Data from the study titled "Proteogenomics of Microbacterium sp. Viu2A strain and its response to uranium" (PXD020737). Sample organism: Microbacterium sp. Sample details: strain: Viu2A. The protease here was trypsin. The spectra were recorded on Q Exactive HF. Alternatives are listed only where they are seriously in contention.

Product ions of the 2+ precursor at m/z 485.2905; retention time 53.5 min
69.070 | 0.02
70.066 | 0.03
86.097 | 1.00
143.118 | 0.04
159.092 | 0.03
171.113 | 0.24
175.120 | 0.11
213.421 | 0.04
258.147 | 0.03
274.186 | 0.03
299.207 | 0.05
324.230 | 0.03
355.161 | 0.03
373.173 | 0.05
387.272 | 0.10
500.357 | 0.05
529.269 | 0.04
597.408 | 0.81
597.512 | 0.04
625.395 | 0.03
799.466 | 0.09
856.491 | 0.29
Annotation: 175.120 -> y(1) | 274.186 -> y(2) | 387.272 -> y(3) | 500.357 -> y(4) | 597.408 -> y(5) | 299.207 -> y(5)++ | 799.466 -> y(7) | 856.491 -> y(8) | 171.113 -> b(2) | 258.147 -> b(3) | 373.173 -> b(4) | 355.161 -> b(4)-H2O | 143.118 -> a(2) | 324.230 -> int. PIL | 70.066 -> P immonium | 86.097 -> L/I immonium
Sequences that fit: {"IGSDPILVR": 0.99}
Chemical formula: C43H76N12O13; Theoretical neutral mass: 968.5655 Da; Precursor mass error: +1.0 ppm; Bonds covered: 8 of 8; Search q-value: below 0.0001; Precursor neutral mass: 968.566 Da; Residues the ladder does not order: none